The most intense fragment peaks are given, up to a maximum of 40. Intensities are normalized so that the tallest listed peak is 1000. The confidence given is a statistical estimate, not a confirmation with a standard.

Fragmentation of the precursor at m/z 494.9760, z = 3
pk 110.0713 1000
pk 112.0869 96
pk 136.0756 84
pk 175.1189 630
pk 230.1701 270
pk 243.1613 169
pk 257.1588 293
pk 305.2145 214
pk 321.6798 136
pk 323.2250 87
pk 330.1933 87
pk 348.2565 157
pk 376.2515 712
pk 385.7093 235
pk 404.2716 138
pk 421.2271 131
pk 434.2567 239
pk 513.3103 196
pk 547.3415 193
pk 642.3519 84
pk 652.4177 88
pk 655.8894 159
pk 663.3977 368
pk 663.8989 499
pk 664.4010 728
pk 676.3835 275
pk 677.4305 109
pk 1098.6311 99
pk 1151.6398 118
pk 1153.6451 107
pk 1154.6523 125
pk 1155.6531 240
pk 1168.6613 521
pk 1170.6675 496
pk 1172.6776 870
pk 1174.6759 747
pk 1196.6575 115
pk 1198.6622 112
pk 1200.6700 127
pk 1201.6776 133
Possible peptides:
1. (tmtpro)-ELELSK(tmtpro)R (confidence 0.60)
2. (tmtpro)-EIEK(tmtpro)SIR (confidence 0.25)
3. something else (confidence 0.15)
Another sequence also explains some of the peaks.
Fragment ions, taking the likeliest candidate: 175.1189 y1 | 676.3835 b3 | 434.2567 b1 | 305.2145 tag ion | 547.3415 b2 | 404.2716 y4++ | 677.4305 y3-NH3 | 112.0869 imm(R-NH3)

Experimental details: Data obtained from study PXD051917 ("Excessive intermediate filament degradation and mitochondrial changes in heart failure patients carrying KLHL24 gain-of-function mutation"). The sample was sourced from Homo sapiens. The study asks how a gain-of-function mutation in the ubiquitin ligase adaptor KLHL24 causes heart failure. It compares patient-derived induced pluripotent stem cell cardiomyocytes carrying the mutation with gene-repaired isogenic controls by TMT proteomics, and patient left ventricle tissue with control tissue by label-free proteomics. Digested with trypsin. MS/MS on Orbitrap Exploris 480, fragmentation by HCD.